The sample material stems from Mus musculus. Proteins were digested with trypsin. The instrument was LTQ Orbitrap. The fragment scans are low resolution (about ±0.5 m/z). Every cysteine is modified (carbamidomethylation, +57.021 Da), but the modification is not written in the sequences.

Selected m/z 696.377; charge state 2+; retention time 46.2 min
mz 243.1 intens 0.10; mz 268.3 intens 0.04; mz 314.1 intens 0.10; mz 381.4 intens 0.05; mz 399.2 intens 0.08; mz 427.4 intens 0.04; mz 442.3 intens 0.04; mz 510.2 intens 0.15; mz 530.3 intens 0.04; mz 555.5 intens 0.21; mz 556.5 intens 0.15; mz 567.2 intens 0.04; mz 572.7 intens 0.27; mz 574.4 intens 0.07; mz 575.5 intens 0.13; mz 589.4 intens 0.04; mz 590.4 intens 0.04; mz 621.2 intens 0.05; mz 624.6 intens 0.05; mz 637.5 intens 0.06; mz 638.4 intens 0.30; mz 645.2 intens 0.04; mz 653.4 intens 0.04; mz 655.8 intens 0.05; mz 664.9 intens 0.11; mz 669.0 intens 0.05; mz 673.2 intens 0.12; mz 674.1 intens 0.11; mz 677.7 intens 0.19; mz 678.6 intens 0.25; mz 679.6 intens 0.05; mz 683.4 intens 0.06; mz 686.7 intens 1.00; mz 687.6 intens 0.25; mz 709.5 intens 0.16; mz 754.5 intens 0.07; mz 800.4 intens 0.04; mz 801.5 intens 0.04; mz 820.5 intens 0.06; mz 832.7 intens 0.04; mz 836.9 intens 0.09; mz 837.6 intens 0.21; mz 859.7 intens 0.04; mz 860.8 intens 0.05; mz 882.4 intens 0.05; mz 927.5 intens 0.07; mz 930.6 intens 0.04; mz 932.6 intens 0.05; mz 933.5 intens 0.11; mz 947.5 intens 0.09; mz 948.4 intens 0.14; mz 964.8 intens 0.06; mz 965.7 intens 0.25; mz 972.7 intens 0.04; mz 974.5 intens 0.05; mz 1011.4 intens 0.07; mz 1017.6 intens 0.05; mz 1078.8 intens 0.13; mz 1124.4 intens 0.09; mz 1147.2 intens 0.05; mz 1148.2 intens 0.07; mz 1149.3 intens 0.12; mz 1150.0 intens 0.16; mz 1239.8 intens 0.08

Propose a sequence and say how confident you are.
LEALQQAQEIDK[Label:13C(6)] 99%

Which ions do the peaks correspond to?
b(2) = 243.1, y(2) = 268.3, b(3) = 314.1, y(3) = 381.4, a(4) = 399.2, b(4) = 427.4, y(4) = 510.2, b(5) = 555.5, y(10)(2+) = 575.5, y(5) = 638.4, b(6) = 683.4, y(6) = 709.5, b(7) = 754.5, y(7)-NH3 = 820.5, y(7) = 837.6, b(8) = 882.4, y(8)-H2O = 947.5, y(8)-NH3 = 948.4, y(8) = 965.7, b(9) = 1011.4, y(9) = 1078.8, b(11) = 1239.8

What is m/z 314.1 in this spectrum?
Identity of m/z 314.1: b(3) - the first 3 residues (LEA), charge 1+.

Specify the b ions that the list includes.
b2, b3, b4, b5, b6, b7, b8, b9 and b11.

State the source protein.
Ribosome quality control complex subunit NEMF (Nemf, Q8CCP0), residues 334 to 345.

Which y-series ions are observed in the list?
y2, y3, y4, y5, y6, y7, y8, y9 and y10.